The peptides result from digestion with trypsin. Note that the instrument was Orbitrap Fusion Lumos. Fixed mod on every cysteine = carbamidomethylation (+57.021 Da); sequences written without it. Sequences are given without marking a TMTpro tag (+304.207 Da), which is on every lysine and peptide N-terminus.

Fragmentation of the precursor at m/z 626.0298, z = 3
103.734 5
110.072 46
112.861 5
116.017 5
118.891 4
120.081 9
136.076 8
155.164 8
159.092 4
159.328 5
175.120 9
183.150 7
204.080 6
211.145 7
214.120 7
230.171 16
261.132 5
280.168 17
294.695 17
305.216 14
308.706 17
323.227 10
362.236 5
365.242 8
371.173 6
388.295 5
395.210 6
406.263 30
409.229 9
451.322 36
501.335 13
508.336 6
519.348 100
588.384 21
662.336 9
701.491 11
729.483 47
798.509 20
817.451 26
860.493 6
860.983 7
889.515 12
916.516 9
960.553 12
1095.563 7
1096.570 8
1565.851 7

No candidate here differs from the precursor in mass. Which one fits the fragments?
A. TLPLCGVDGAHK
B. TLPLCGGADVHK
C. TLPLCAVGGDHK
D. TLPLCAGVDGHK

TLPLCAVGGDHK, option C. b and y ion matches: 7 for A, 7 for B, 11 for C and 9 for D.

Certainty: 99%
Fragment annotation:
  110.072 immonium H
  183.150 internal-LP-CO
  211.145 internal-LP
  214.120 internal-VGG
  294.695 y2^2
  305.216 tag ion
  371.173 internal-PLC
  406.263 b1
  409.229 y5^2
  451.322 y1
  501.335 b2-H2O
  519.348 b2
  588.384 y2
  701.491 a4
  729.483 b4
  817.451 y5
  889.515 b5
  916.516 y6
  960.553 b6